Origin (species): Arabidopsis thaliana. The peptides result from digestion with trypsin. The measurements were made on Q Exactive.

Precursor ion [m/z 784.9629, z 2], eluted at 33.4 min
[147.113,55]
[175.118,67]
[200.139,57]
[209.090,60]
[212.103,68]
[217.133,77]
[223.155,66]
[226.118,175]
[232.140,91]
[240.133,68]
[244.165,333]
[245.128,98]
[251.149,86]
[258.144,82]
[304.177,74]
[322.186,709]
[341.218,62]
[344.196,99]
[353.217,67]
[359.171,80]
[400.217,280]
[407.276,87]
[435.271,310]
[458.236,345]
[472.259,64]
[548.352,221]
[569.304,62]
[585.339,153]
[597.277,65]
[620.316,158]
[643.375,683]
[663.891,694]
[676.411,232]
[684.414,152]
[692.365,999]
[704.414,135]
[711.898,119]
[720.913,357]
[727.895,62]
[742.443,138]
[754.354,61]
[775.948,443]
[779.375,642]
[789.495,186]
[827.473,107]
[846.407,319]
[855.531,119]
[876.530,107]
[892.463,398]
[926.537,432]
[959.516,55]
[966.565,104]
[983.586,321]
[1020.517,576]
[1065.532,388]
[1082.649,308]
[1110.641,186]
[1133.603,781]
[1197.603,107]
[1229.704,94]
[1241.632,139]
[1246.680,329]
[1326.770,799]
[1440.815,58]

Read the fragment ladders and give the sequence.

Precursor m/z 784.9629 at 2+ works out to 1567.911 Da neutral mass.

y ladder (C-terminus first), start = water + proton (19.018):
y1 147.113: +128.095 = K
y2 244.165: +97.052 = P
y 643.375: +399.210 = an open gap
y 742.443: +99.068 = V
y 855.531: +113.088 = L/I
y 983.586: +128.055 = Q
y 1082.649: +99.063 = V
y 1229.704: +147.055 = F
y 1326.770: +97.066 = P
y 1440.815: +114.045 = N
What is left from the last y ion to MH+: 128.10 = K

We read the b series from the N-terminus, starting from a proton (1.007):
b 827.473: +826.466 = an open gap
b 926.537: +99.064 = V
b 1110.641: +184.104 = a mass that would fit A + L/I, or P + S

Given the precursor mass, the b ion at 1110.641 and the y ion at 244.165 break bonds that are 215.12 apart: a mass that would fit K + S

These steps get as far as KNPFVQLV(184.104 Da)(215.12 Da)PK, leaving the gaps open. I and L are not distinguished.

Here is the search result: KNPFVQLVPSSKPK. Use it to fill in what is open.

PS weighs 184.085, for the gap of 184.104.
SK weighs 215.127, for the gap of 215.12.
Its calculated mass is 1567.909 Da, and the precursor gives 1567.911.

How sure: 99%
Ion assignments: 147.113 [y1], 212.103 [int NP], 217.133 [int PF-CO], 226.118 [b2-NH3], 244.165 [y2], 245.128 [int PF], 322.186 [b3-H2O], 341.218 [int VQL], 344.196 [int PFV], 359.171 [int NPF], 400.217 [int PSSK], 458.236 [int NPFV], 569.304 [b5-NH3], 585.339 [int PFVQL], 643.375 [y6], 663.891 [y12++], 711.898 [b13++], 720.913 [y13++], 742.443 [y7], 775.948 [p-H2O++], 827.473 [b7], 855.531 [y8], 926.537 [b8], 966.565 [y9-NH3], 983.586 [y9], 1082.649 [y10], 1110.641 [b10], 1229.704 [y11], 1326.770 [y12], 1440.815 [y13]